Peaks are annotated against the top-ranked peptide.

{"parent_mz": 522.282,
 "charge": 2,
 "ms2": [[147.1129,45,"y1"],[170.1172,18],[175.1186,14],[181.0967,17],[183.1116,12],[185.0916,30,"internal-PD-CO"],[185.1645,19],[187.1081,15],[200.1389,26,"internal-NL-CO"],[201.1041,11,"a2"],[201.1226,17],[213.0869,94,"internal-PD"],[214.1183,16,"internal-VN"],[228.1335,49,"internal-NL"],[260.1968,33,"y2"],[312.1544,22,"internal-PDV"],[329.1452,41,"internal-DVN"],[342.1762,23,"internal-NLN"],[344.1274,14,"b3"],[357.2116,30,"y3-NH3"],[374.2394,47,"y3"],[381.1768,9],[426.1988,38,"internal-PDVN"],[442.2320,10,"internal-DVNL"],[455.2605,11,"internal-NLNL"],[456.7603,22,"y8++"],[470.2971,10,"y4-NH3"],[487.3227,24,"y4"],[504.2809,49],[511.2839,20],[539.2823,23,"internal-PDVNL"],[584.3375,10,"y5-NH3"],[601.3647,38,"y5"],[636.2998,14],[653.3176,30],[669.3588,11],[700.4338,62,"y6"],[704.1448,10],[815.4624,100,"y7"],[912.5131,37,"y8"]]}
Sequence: MPDVNLNLK, 99%
Chemical formula: C45H78N12O14S | Bonds covered: 8 of 8 | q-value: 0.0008 | Residues the ladder does not order: none

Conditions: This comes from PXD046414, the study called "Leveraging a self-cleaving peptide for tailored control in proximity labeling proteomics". Organism of origin: Homo sapiens. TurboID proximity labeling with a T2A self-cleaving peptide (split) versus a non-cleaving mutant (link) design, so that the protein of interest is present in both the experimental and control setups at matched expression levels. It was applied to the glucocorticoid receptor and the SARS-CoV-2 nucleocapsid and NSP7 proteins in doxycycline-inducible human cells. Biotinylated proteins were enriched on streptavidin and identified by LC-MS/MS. Recorded for this sample: material: cells; extract: streptavidin pull-down of biotinylated proteins. The digesting enzyme was trypsin. Measured on Q Exactive HF. The software merged each recognised isotope cluster into one peak at charge 1.